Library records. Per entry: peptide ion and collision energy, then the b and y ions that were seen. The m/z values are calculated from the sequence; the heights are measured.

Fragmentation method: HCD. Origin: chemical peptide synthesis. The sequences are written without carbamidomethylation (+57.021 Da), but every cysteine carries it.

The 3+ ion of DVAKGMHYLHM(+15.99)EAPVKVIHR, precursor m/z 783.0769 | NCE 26
> m/z: 666.864; intensity: 333; annotation: y11++
> m/z: 750.342; intensity: 999; annotation: b13++
> m/z: 848.547; intensity: 999; annotation: y7
> m/z: 967.498; intensity: 999; annotation: y16++

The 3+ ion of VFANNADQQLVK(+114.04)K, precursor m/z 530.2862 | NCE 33
> m/z: 147.113; intensity: 370; annotation: y1
> m/z: 247.144; intensity: 450; annotation: b2
> m/z: 318.181; intensity: 120; annotation: b3
> m/z: 389.251; intensity: 999; annotation: y2
> m/z: 432.224; intensity: 140; annotation: b4
> m/z: 488.319; intensity: 799; annotation: y3
> m/z: 546.267; intensity: 290; annotation: b5
> m/z: 601.403; intensity: 669; annotation: y4
> m/z: 617.304; intensity: 160; annotation: b6
> m/z: 671.857; intensity: 100; annotation: y11++
> m/z: 729.462; intensity: 240; annotation: y5
> m/z: 732.331; intensity: 170; annotation: b7
> m/z: 857.520; intensity: 140; annotation: y6
> m/z: 972.547; intensity: 300; annotation: y7
> m/z: 1043.584; intensity: 210; annotation: y8

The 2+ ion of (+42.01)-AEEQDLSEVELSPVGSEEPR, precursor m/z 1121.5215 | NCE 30
> m/z: 175.119; intensity: 80; annotation: y1
> m/z: 243.098; intensity: 90; annotation: b2
> m/z: 272.172; intensity: 529; annotation: y2
> m/z: 372.140; intensity: 280; annotation: b3
> m/z: 401.214; intensity: 100; annotation: y3
> m/z: 500.199; intensity: 180; annotation: b4
> m/z: 530.257; intensity: 40; annotation: y4
> m/z: 615.226; intensity: 939; annotation: b5
> m/z: 617.289; intensity: 70; annotation: y5
> m/z: 674.310; intensity: 240; annotation: y6
> m/z: 728.310; intensity: 589; annotation: b6
> m/z: 815.342; intensity: 170; annotation: b7
> m/z: 870.432; intensity: 939; annotation: y8
> m/z: 944.384; intensity: 40; annotation: b8
> m/z: 957.464; intensity: 999; annotation: y9
> m/z: 1043.453; intensity: 110; annotation: b9
> m/z: 1070.548; intensity: 350; annotation: y10
> m/z: 1199.590; intensity: 509; annotation: y11
> m/z: 1298.659; intensity: 280; annotation: y12
> m/z: 1427.701; intensity: 100; annotation: y13
> m/z: 1514.733; intensity: 220; annotation: y14
> m/z: 1742.844; intensity: 30; annotation: y16

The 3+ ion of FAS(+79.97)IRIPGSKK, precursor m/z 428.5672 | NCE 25
> m/z: 147.113; intensity: 150; annotation: y1
> m/z: 219.113; intensity: 350; annotation: b2
> m/z: 258.661; intensity: 170; annotation: y5++
> m/z: 275.208; intensity: 10; annotation: y2
> m/z: 315.203; intensity: 20; annotation: y6++
> m/z: 328.152; intensity: 210; annotation: b5++
> m/z: 384.694; intensity: 150; annotation: b6++
> m/z: 386.111; intensity: 70; annotation: b3
> m/z: 393.253; intensity: 130; annotation: y7++
> m/z: 419.261; intensity: 50; annotation: y4
> m/z: 433.220; intensity: 10; annotation: b7++
> m/z: 449.795; intensity: 300; annotation: y8++
> m/z: 516.314; intensity: 360; annotation: y5
> m/z: 533.294; intensity: 999; annotation: y9++
> m/z: 568.813; intensity: 639; annotation: y10++
> m/z: 629.398; intensity: 60; annotation: y6
> m/z: 655.296; intensity: 100; annotation: b5
> m/z: 768.380; intensity: 80; annotation: b6
> m/z: 1009.487; intensity: 10; annotation: b9

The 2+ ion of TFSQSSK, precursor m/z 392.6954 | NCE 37
> m/z: 147.113; intensity: 809; annotation: y1
> m/z: 234.145; intensity: 490; annotation: y2
> m/z: 249.123; intensity: 180; annotation: b2
> m/z: 321.177; intensity: 949; annotation: y3
> m/z: 536.267; intensity: 999; annotation: y5
> m/z: 683.336; intensity: 90; annotation: y6

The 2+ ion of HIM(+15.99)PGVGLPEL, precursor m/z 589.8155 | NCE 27
> m/z: 132.102; intensity: 50; annotation: y1
> m/z: 261.145; intensity: 30; annotation: y2
> m/z: 354.679; intensity: 40; annotation: b7++
> m/z: 358.197; intensity: 969; annotation: y3
> m/z: 398.186; intensity: 80; annotation: b3
> m/z: 411.221; intensity: 30; annotation: b8++
> m/z: 471.281; intensity: 20; annotation: y4
> m/z: 552.260; intensity: 10; annotation: b5
> m/z: 651.328; intensity: 80; annotation: b6
> m/z: 708.350; intensity: 170; annotation: b7
> m/z: 781.445; intensity: 20; annotation: y8
> m/z: 821.434; intensity: 999; annotation: b8
> m/z: 1047.529; intensity: 90; annotation: b10

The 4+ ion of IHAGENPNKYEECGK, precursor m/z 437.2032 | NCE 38
> m/z: 147.113; intensity: 190; annotation: y1
> m/z: 204.134; intensity: 270; annotation: y2
> m/z: 251.150; intensity: 999; annotation: b2
> m/z: 254.629; intensity: 20; annotation: b5++
> m/z: 322.187; intensity: 280; annotation: b3
> m/z: 364.165; intensity: 460; annotation: y3
> m/z: 375.506; intensity: 90; annotation: y9+++
> m/z: 379.209; intensity: 240; annotation: b4
> m/z: 457.208; intensity: 60; annotation: y7++
> m/z: 493.208; intensity: 210; annotation: y4
> m/z: 508.251; intensity: 200; annotation: b5
> m/z: 514.229; intensity: 110; annotation: y8++
> m/z: 562.756; intensity: 100; annotation: y9++
> m/z: 622.250; intensity: 230; annotation: y5
> m/z: 785.313; intensity: 350; annotation: y6
> m/z: 913.408; intensity: 80; annotation: y7
> m/z: 1027.451; intensity: 60; annotation: y8

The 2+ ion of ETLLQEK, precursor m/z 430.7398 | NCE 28
> m/z: 147.113; intensity: 100; annotation: y1
> m/z: 231.098; intensity: 80; annotation: b2
> m/z: 259.153; intensity: 40; annotation: y4++
> m/z: 276.155; intensity: 270; annotation: y2
> m/z: 315.695; intensity: 180; annotation: y5++
> m/z: 344.182; intensity: 20; annotation: b3
> m/z: 366.219; intensity: 20; annotation: y6++
> m/z: 404.214; intensity: 569; annotation: y3
> m/z: 517.298; intensity: 999; annotation: y4
> m/z: 630.382; intensity: 529; annotation: y5
> m/z: 731.430; intensity: 80; annotation: y6

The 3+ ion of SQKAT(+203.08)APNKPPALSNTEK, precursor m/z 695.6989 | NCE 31
> m/z: 147.113; intensity: 70; annotation: y1
> m/z: 216.098; intensity: 250; annotation: b2
> m/z: 276.155; intensity: 20; annotation: y2
> m/z: 344.193; intensity: 60; annotation: b3
> m/z: 377.203; intensity: 40; annotation: y3
> m/z: 415.230; intensity: 190; annotation: b4
> m/z: 430.230; intensity: 90; annotation: y8++
> m/z: 478.756; intensity: 999; annotation: y9++
> m/z: 491.246; intensity: 10; annotation: y4
> m/z: 542.803; intensity: 20; annotation: y10++
> m/z: 578.278; intensity: 120; annotation: y5
> m/z: 599.825; intensity: 10; annotation: y11++
> m/z: 648.351; intensity: 180; annotation: y12++
> m/z: 683.870; intensity: 80; annotation: y13++
> m/z: 691.362; intensity: 60; annotation: y6
> m/z: 762.399; intensity: 60; annotation: y7
> m/z: 859.452; intensity: 370; annotation: y8
> m/z: 871.452; intensity: 20; annotation: y15++
> m/z: 935.499; intensity: 40; annotation: y16++
> m/z: 956.505; intensity: 879; annotation: y9
> m/z: 1084.600; intensity: 50; annotation: y10
> m/z: 1295.695; intensity: 310; annotation: y12
> m/z: 1366.733; intensity: 80; annotation: y13

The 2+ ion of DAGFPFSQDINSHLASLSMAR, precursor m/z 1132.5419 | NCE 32
> m/z: 175.119; intensity: 90; annotation: y1
> m/z: 187.071; intensity: 110; annotation: b2
> m/z: 244.093; intensity: 370; annotation: b3
> m/z: 246.156; intensity: 40; annotation: y2
> m/z: 377.197; intensity: 60; annotation: y3
> m/z: 391.161; intensity: 70; annotation: b4
> m/z: 464.229; intensity: 180; annotation: y4
> m/z: 488.214; intensity: 40; annotation: b5
> m/z: 577.313; intensity: 90; annotation: y5
> m/z: 635.282; intensity: 10; annotation: b6
> m/z: 650.346; intensity: 20; annotation: y12++
> m/z: 664.345; intensity: 260; annotation: y6
> m/z: 707.859; intensity: 30; annotation: y13++
> m/z: 722.314; intensity: 30; annotation: b7
> m/z: 735.382; intensity: 360; annotation: y7
> m/z: 771.888; intensity: 40; annotation: y14++
> m/z: 815.404; intensity: 170; annotation: y15++
> m/z: 848.466; intensity: 230; annotation: y8
> m/z: 888.939; intensity: 30; annotation: y16++
> m/z: 937.465; intensity: 999; annotation: y17++
> m/z: 965.400; intensity: 20; annotation: b9
> m/z: 985.525; intensity: 200; annotation: y9
> m/z: 1010.999; intensity: 70; annotation: y18++
> m/z: 1039.510; intensity: 60; annotation: y19++
> m/z: 1072.557; intensity: 210; annotation: y10
> m/z: 1075.028; intensity: 40; annotation: y20++
> m/z: 1186.600; intensity: 390; annotation: y11
> m/z: 1279.559; intensity: 20; annotation: b12
> m/z: 1299.684; intensity: 200; annotation: y12
> m/z: 1414.711; intensity: 230; annotation: y13
> m/z: 1416.618; intensity: 40; annotation: b13
> m/z: 1529.702; intensity: 40; annotation: b14
> m/z: 1542.769; intensity: 120; annotation: y14
> m/z: 1600.739; intensity: 30; annotation: b15
> m/z: 1629.801; intensity: 200; annotation: y15
> m/z: 1776.870; intensity: 70; annotation: y16
> m/z: 1873.922; intensity: 230; annotation: y17

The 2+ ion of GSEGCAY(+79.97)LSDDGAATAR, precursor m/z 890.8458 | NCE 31
> m/z: 145.061; intensity: 60; annotation: b2
> m/z: 175.119; intensity: 90; annotation: y1
> m/z: 246.156; intensity: 90; annotation: y2
> m/z: 274.103; intensity: 50; annotation: b3
> m/z: 331.125; intensity: 60; annotation: b4
> m/z: 347.204; intensity: 170; annotation: y3
> m/z: 418.241; intensity: 180; annotation: y4
> m/z: 489.278; intensity: 60; annotation: y5
> m/z: 491.155; intensity: 50; annotation: b5
> m/z: 546.299; intensity: 440; annotation: y6
> m/z: 562.193; intensity: 40; annotation: b6
> m/z: 645.772; intensity: 20; annotation: y12++
> m/z: 661.326; intensity: 270; annotation: y7
> m/z: 725.787; intensity: 120; annotation: y13++
> m/z: 754.298; intensity: 50; annotation: y14++
> m/z: 776.353; intensity: 300; annotation: y8
> m/z: 805.222; intensity: 80; annotation: b7
> m/z: 863.385; intensity: 999; annotation: y9
> m/z: 918.306; intensity: 30; annotation: b8
> m/z: 976.469; intensity: 959; annotation: y10
> m/z: 1219.499; intensity: 629; annotation: y11
> m/z: 1290.536; intensity: 529; annotation: y12
> m/z: 1450.567; intensity: 30; annotation: y13
> m/z: 1507.588; intensity: 70; annotation: y14